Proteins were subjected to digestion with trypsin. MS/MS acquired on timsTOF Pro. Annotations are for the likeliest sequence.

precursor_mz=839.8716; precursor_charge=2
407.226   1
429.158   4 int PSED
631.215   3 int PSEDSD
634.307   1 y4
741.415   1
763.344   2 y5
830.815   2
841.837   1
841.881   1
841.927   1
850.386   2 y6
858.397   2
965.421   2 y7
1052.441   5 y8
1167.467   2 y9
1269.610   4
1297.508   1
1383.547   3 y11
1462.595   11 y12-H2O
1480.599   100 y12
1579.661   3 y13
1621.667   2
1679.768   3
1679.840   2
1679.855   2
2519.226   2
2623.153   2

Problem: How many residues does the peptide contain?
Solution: Length: 14 residues.

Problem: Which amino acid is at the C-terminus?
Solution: That is arginine (R).

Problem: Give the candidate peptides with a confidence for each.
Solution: VVPSEDSDSEC(cam)WIR - almost certain, 99%

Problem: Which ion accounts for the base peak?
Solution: The m/z 1480.599 peak is y12, meaning the last 12 residues (PSEDSDSECWIR), charge 1+.